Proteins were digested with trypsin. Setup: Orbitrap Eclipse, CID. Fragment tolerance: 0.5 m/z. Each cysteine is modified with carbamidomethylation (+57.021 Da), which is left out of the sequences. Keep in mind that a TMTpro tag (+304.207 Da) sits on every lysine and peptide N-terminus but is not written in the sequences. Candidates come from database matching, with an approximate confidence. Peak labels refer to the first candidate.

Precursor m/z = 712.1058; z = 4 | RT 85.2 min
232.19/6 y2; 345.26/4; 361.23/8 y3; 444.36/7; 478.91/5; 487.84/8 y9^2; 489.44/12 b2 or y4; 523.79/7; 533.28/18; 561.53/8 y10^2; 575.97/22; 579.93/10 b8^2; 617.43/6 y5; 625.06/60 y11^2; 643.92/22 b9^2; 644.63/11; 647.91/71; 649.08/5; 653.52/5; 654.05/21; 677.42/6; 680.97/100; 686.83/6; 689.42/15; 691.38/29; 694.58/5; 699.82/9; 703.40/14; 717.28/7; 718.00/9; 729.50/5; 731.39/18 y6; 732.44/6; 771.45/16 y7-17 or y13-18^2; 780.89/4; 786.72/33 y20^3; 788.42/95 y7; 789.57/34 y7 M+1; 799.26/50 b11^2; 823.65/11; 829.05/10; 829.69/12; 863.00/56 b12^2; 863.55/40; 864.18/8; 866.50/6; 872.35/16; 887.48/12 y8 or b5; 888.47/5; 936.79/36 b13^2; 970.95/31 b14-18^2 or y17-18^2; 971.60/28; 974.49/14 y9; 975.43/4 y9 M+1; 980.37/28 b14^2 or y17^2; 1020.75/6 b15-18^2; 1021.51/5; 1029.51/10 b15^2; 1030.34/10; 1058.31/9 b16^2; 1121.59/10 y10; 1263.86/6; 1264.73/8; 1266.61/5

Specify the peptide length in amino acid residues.
Residues: 22.

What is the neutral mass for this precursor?
2844.394 Da, where the mass equals 4 times (m/z − 1.00728).

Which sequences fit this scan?
1) LACTHTGIQFYQFSVGNQQEGR - 0.99

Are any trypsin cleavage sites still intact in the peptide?
Count: 0.

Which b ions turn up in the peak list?
b8, b9, b11, b12, b13, b15 and b16.

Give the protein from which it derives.
WD repeat-containing protein 7 (Wdr7, Q920I9), residues 107 to 128.

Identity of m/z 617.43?
For m/z 617.43, the assignment is y5: the last 5 residues (QQEGR), charge 1+.